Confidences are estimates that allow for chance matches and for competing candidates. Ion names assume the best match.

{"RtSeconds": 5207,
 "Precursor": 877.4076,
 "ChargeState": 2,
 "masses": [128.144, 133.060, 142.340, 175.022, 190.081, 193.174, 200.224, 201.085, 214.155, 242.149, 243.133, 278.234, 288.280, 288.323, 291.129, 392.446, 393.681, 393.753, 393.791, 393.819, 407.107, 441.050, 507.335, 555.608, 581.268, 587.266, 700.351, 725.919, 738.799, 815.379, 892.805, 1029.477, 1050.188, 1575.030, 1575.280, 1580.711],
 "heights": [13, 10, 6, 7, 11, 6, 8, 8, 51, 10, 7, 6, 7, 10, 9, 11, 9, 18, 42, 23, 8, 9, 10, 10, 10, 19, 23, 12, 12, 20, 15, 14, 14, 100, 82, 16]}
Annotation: 133.060 [y1 +N]; 190.081 [y2 +G]; 291.129 [y3 +T]; 242.149 [b2 +(+57.02)-AL]; 587.266 [b5 +SEE]; 700.351 [b6 +L]; 815.379 [b7 +D]; 214.155 [a2]
Peptide candidates:
1. (+57.02)-ALSEELDSTFAELTGN [low, 40%]
Measured neutral mass: 1752.801 Da

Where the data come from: The sample originates from Schistosoma mansoni. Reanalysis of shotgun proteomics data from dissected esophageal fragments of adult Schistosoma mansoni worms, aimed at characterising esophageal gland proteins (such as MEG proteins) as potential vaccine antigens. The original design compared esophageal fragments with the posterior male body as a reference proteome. Sample conditions: material: esophageal fragment of adult worm; time: adult, 45 days after mouse infection. Peptides were produced with trypsin as the protease. Analysis was carried out on Q Exactive HF.